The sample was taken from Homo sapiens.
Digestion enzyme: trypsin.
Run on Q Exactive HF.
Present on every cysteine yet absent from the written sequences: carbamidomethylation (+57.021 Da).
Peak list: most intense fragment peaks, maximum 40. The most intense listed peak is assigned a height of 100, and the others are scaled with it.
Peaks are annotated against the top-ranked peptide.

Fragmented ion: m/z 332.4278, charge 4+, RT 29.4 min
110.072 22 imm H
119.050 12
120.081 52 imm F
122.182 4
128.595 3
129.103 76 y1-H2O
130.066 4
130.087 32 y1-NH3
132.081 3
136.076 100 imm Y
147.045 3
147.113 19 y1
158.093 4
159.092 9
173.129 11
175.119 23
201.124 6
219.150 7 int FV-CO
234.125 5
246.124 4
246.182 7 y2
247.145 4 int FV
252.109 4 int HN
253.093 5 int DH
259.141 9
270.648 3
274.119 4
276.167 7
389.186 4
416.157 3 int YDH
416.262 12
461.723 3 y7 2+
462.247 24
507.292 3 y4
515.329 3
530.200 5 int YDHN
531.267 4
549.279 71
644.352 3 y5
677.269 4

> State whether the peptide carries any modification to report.
None to report.

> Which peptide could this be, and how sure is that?
LYKYDHNFVK (prob. 0.99)

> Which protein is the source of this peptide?
Dipeptidyl peptidase 1 (CTSC, P53634), residues 167 to 176.

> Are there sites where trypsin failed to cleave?
The count is 1, after K3.

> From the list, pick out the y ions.
y1, y2, y4, y5 and y7.